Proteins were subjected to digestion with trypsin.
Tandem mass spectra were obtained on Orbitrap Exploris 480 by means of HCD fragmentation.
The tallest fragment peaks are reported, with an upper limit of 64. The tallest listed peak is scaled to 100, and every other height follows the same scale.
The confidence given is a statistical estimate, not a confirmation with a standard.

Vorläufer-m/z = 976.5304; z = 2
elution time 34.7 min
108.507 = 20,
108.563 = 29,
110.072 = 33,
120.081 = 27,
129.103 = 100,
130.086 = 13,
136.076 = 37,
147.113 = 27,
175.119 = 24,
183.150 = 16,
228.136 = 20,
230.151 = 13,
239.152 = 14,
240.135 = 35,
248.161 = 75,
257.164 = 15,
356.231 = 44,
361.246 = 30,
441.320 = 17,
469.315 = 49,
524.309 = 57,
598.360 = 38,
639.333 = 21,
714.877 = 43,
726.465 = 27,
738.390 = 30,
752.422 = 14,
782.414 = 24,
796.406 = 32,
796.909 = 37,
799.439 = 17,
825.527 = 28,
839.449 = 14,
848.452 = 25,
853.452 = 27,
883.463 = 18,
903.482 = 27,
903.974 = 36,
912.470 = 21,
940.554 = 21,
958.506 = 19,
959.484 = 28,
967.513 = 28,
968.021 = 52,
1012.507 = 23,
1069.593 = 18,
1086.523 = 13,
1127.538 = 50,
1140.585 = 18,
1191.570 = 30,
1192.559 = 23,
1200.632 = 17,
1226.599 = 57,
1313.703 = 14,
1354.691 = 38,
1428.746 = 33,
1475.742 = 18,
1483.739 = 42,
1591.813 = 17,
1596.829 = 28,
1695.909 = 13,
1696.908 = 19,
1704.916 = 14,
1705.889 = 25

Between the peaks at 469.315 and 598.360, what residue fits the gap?
The peaks are 129.045 apart, matching glutamate (E) with residue mass 129.043.

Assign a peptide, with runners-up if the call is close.
KQVIEKVDEMLDYITK (99%)

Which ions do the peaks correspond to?
- y(1)-18, 129.103
- y(1)-17, 130.086
- immonium Y, 136.076
- y(1), 147.113
- internal QV, 228.136
- y(2)-18, 230.151
- b(2)-18, 239.152
- b(2)-17, 240.135
- y(2), 248.161
- b(2), 257.164
- b(3), 356.231
- y(3), 361.246
- a(4), 441.320
- b(4), 469.315
- y(4), 524.309
- b(5), 598.360
- y(5), 639.333
- b(12)^2, 714.877
- b(6), 726.465
- y(6), 752.422
- b(13)^2, 796.406
- b(13)^2 M+1, 796.909
- b(7), 825.527
- y(14)-18^2, 839.449
- y(14)^2, 848.452
- y(7), 883.463
- b(15)^2, 903.482
- y(15)-17^2, 903.974
- y(15)^2, 912.470
- b(8), 940.554
- precursor-18^2, 967.513
- precursor-17^2, 968.021
- y(8), 1012.507
- b(9), 1069.593
- y(9), 1127.538
- b(10), 1200.632
- y(10), 1226.599
- b(11), 1313.703
- y(11), 1354.691
- b(12), 1428.746
- y(12), 1483.739
- b(13), 1591.813
- y(13), 1596.829
- y(14), 1695.909
- y(14) M+1, 1696.908
- b(14), 1704.916

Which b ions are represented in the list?
b2, b3, b4, b5, b6, b7, b8, b9, b10, b11, b12, b13, b14 and b15.

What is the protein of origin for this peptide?
2,3-bisphosphoglycerate-independent phosphoglycerate mutase (apgM, Q6LXB3, Methanococcus maripaludis), residues 311 to 326.

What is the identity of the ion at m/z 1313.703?
The ion observed at m/z 1313.703 is b(11). It represents the first 11 residues (KQVIEKVDEML), charge 1+.

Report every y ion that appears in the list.
y1, y2, y3, y4, y5, y6, y7, y8, y9, y10, y11, y12, y13, y14 and y15.